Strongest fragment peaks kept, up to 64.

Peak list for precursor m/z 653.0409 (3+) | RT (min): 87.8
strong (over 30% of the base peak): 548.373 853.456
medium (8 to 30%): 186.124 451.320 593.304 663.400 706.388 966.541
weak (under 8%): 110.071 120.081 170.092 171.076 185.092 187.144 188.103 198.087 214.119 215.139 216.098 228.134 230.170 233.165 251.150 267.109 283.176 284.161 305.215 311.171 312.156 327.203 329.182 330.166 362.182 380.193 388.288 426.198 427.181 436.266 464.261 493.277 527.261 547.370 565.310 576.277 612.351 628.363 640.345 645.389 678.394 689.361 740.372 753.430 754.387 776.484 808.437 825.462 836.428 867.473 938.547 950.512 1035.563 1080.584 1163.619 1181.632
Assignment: NVIHELFLNTLDPK[TMTpro]
Estimated confidence: 0.99
Other candidates: n/a
Mods: a TMTpro tag on K14; Precursor mass error: +0.2 ppm; Share of listed intensity explained: 90%; Precursor neutral mass: 1956.101 Da; Stretches of unproven order: N1-V2
Fragment matches: 451.32 is y1 +K[TMTpro]; 548.37 is y2 +P; 663.40 is y3 +D; 776.48 is y4 +L; 214.12 is b2 +NV; 327.20 is b3 +I; 464.26 is b4 +H; 593.30 is b5 +E; 706.39 is b6 +L; 853.46 is b7 +F; 966.54 is b8 +L; 1080.58 is b9 +N; 1181.63 is b10 +T; 645.39 is y3-H2O; 576.28 is b5-NH3; 689.36 is b6-NH3; 836.43 is b7-NH3; 1163.62 is b10-H2O; 186.12 is a2; 436.27 is a4; 565.31 is a5; 678.39 is a6; 825.46 is a7; 938.55 is a8; 187.14 is int(TL-CO); 188.10 is int(NT-CO); 198.09 is int(NT-H2O); 215.14 is int(TL); 216.10 is int(NT); 228.13 is int(LN); 251.15 is int(IH); 267.11 is int(HE); 311.17 is int(LNT-H2O); 312.16 is int(TLD-H2O); 329.18 is int(LNT); 330.17 is int(TLD); 362.18 is int(IHE-H2O); 380.19 is int(IHE); 493.28 is int(IHEL); 527.26 is int(HELF); 110.07 is immonium H; 120.08 is immonium F; 305.22 is whole tag

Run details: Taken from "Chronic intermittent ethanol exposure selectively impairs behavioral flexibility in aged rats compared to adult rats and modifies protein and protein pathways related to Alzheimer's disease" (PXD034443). Source species: Rattus norvegicus. Sample details: material: hippocampus; time: young adult (8 weeks old at start); tmt mix: ethanol gavage and water gavage rats; fraction: 6. Protease used: trypsin. Data were collected on Q Exactive HF.